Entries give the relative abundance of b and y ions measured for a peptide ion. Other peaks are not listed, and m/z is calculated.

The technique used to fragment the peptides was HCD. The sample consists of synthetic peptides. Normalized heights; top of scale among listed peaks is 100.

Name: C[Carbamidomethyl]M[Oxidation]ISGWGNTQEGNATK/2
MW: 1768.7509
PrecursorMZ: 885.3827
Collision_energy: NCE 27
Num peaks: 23
147.113 6 y_1
248.160 11 y_2
308.073 94 b_2
319.198 13 y_3
421.157 50 b_3
433.241 3 y_4
490.262 23 y_5
508.189 24 b_4
565.211 9 b_5
619.305 19 y_6
731.850 3 y_14^2
747.363 13 y_7
751.290 19 b_6
808.312 3 b_7
848.411 23 y_8
922.355 6 b_8
962.454 16 y_9
1019.475 94 y_10
1023.402 3 b_9
1205.555 30 y_11
1262.576 67 y_12
1349.608 100 y_13
1462.692 46 y_14

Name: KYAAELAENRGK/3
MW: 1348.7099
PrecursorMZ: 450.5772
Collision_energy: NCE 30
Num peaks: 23
147.113 28 y_1
204.134 3 y_2
237.643 6 y_4^2
292.166 8 b_2
302.164 8 y_5^2
337.683 27 y_6^2
360.235 4 y_3
363.203 4 b_3
394.225 25 y_7^2
434.240 14 b_4
458.746 13 y_8^2
474.278 39 y_4
494.265 24 y_9^2
529.783 58 y_10^2
563.282 51 b_5
603.321 79 y_5
611.315 68 y_11^2
674.358 100 y_6
676.366 30 b_6
747.404 4 b_7
787.442 34 y_7
916.485 10 y_8
987.522 11 y_9

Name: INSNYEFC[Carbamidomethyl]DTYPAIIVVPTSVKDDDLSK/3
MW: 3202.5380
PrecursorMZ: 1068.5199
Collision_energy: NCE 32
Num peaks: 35
147.113 4 y_1
228.134 17 b_2
234.145 7 y_2
315.166 6 b_3
347.229 6 y_3
429.209 5 b_4
462.256 5 y_4
503.756 2 y_9^2
554.280 2 y_10^2
577.283 7 y_5
592.273 8 b_5
602.806 26 y_11^2
652.341 8 y_12^2
692.310 11 y_6
701.875 2 y_13^2
721.315 5 b_6
758.417 3 y_14^2
820.405 13 y_7
868.384 3 b_7
899.004 6 y_17^2
919.473 4 y_8
980.536 1 y_18^2
1006.505 8 y_9
1028.414 1 b_8
1107.553 5 y_10
1168.588 2 y_21^2
1204.606 100 y_11
1244.489 3 b_10
1303.674 24 y_12
1402.742 17 y_13
1407.552 7 b_11
1515.826 12 y_14
1575.642 3 b_13
1628.911 2 y_15
1797.000 8 y_17

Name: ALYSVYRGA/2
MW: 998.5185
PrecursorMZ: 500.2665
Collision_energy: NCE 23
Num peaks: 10
185.128 39 b_2
303.178 5 y_3
348.192 11 b_3
408.206 43 y_7^2
435.224 5 b_4
464.748 3 y_8^2
466.241 33 y_4
565.309 30 y_5
652.341 73 y_6
815.405 100 y_7

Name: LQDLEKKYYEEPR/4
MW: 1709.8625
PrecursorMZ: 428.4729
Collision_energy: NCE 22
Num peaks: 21
136.589 1 y_2^2
175.119 2 y_1
242.150 5 b_2
272.172 21 y_2
357.177 7 b_3
371.529 1 y_8^3
401.214 8 y_3
428.250 18 b_7^2
437.559 2 b_10^3
452.238 15 y_10^3
470.261 1 b_4
480.573 6 b_11^3
490.581 37 y_11^3
492.743 4 y_7^2
530.257 6 y_4
533.267 100 y_12^3
556.790 6 y_8^2
599.304 1 b_5
621.312 2 y_9^2
677.854 4 y_10^2
735.367 2 y_11^2

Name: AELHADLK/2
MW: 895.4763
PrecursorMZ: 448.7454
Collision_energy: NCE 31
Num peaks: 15
147.113 61 y_1
201.087 57 b_2
260.197 100 y_2
292.164 16 y_5^2
348.706 18 y_6^2
375.224 16 y_3
413.227 6 y_7^2
446.261 30 y_4
451.230 23 b_4
522.267 12 b_5
583.320 55 y_5
637.294 72 b_6
696.404 36 y_6
750.378 6 b_7
825.446 8 y_7

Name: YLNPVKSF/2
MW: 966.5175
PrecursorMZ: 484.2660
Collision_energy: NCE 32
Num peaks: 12
166.086 15 y_1
253.118 12 y_2
277.155 75 b_2
289.171 25 y_5^2
346.192 4 y_6^2
381.213 94 y_3
391.198 16 b_3
480.282 16 y_4
577.334 100 y_5
691.377 56 y_6
802.446 2 b_7
804.461 8 y_7

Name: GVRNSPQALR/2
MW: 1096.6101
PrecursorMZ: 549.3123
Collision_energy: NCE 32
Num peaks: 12
157.097 12 b_2
175.119 100 y_1
313.198 24 b_3
405.714 24 b_8^2
427.241 9 b_4
514.273 23 b_5
584.352 45 y_5
671.383 31 y_6
739.385 20 b_7
785.426 52 y_7
810.422 43 b_8
923.506 40 b_9

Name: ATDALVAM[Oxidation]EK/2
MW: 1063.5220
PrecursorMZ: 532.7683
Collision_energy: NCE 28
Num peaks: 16
147.113 3 y_1
173.092 34 b_2
276.155 5 y_2
288.119 41 b_3
353.694 3 y_6^2
359.156 34 b_4
423.191 16 y_3
472.240 15 b_5
494.228 66 y_4
497.250 2 y_9^2
571.309 3 b_6
593.296 100 y_5
706.380 62 y_6
777.417 34 y_7
892.444 71 y_8
993.492 3 y_9

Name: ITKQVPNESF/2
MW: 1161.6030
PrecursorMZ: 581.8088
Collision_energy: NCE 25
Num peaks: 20
166.086 15 y_1
215.139 11 b_2
253.118 25 y_2
343.234 3 b_3
382.161 3 y_3
391.232 1 b_7^2
455.753 12 b_8^2
471.293 10 b_4
496.204 3 y_4
499.269 18 b_9^2
570.361 73 b_5
593.257 100 y_5
667.414 4 b_6
692.325 6 y_6
781.457 5 b_7
820.384 2 y_7
910.499 21 b_8
948.479 20 y_8
997.531 8 b_9
1049.526 14 y_9

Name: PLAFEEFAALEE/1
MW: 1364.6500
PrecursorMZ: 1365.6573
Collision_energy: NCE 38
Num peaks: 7
211.144 78 b_2
282.181 100 b_3
429.250 23 b_4
558.292 18 b_5
687.335 16 b_6
834.403 4 b_7
905.440 2 b_8

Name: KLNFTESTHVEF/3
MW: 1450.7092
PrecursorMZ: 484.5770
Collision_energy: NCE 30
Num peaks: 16
166.086 100 y_1
242.186 6 b_2
302.676 5 b_5^2
356.229 18 b_3
503.298 33 b_4
529.767 33 b_9^2
531.256 8 y_4
579.301 13 b_10^2
604.345 11 b_5
632.304 7 y_5
643.822 34 b_11^2
719.336 24 y_6
733.388 6 b_6
848.378 14 y_7
921.468 7 b_8
1058.526 3 b_9